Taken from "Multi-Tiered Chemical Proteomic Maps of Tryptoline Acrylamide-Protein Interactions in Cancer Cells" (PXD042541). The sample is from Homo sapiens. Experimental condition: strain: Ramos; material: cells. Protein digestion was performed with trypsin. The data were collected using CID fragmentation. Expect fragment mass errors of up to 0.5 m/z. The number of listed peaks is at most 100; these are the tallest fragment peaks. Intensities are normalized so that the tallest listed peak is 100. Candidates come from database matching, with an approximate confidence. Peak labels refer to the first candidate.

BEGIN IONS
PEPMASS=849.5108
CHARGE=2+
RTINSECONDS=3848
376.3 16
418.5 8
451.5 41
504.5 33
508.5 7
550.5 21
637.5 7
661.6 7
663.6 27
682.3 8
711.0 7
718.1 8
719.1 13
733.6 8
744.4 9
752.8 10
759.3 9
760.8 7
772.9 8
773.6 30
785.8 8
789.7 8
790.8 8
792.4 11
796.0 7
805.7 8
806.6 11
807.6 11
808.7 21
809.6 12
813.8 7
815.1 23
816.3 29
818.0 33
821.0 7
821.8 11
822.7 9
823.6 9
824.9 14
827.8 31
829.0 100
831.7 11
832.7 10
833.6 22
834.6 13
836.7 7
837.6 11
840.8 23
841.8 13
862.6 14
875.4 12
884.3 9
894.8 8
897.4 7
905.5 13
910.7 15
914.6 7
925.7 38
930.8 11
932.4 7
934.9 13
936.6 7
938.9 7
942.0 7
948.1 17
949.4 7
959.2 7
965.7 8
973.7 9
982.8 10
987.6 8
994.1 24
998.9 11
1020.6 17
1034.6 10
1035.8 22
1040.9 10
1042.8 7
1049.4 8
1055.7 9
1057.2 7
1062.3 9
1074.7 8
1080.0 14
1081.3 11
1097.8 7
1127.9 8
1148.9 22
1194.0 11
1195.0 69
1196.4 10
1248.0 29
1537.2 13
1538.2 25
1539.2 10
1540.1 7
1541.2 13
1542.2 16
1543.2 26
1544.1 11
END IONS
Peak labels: y1+ +K[TMTpro] 451.5, y2+ +V 550.5, y3+ +L 663.6, y5+ +YV 925.7, y6+ +D 1040.9, y7+ +G 1097.8, y8+ +P 1195.0, b1+ +[TMTpro]-A 376.3, b2+ +Q 504.5, b5+ +PGD 773.6, b6+ +Y 936.6, b8+ +VL 1148.9, precursor-H2O++ 840.8
Leading candidate: [TMTpro]-AQPGDYVLVK[TMTpro]
Probability: 99%
Modifications: a TMTpro tag on the N-terminus and a TMTpro tag on K10
Formula: C66[13C]14H130N14[15N]4O21
Precursor mass error: +3.6 ppm
Explained intensity: 24%